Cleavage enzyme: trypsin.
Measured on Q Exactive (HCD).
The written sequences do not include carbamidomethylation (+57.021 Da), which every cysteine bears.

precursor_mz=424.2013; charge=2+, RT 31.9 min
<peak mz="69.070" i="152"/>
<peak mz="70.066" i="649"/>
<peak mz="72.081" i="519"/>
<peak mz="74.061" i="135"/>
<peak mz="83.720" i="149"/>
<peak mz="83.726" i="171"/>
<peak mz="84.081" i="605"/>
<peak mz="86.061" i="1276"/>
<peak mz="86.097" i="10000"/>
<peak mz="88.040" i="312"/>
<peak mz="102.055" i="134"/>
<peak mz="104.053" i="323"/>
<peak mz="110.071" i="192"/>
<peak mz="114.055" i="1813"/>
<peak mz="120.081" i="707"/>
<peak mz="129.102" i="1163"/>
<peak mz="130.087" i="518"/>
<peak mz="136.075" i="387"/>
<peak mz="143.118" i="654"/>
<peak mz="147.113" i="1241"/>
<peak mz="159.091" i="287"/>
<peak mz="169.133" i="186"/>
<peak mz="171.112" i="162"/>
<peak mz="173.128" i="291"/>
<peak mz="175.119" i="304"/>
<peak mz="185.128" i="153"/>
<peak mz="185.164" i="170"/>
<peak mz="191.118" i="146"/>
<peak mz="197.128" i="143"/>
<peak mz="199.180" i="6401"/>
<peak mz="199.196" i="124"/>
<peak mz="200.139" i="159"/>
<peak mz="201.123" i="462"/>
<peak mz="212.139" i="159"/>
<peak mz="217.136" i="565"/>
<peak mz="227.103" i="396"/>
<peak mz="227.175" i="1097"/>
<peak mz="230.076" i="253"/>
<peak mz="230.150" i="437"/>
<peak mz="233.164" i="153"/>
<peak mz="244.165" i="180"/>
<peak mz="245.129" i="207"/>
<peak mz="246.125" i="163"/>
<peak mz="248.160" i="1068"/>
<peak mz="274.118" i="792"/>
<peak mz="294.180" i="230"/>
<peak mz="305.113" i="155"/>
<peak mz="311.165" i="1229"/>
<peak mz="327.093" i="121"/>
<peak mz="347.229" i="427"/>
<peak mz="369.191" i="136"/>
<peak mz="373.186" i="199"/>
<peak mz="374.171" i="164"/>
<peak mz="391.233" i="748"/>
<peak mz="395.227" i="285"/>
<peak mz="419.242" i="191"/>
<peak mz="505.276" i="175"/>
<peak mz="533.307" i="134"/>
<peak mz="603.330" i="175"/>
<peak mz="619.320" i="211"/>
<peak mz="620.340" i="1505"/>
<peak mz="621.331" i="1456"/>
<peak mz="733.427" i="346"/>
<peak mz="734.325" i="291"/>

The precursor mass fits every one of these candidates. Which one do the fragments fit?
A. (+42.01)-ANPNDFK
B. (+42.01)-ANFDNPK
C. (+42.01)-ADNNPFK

Option C: (+42.01)-ADNNPFK. b and y ions matched to peaks: 3 for A, 3 for B and 6 for C.

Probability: 99%
Identified fragments: 147.113 y1 | 294.180 y2 | 391.233 y3 | 505.276 y4 | 619.320 y5 | 114.055 b1 | 129.102 y1-H2O | 130.087 y1-NH3 | 86.061 a1 | 70.066 immonium P | 84.081 immonium K-NH3 | 88.040 immonium D | 120.081 immonium F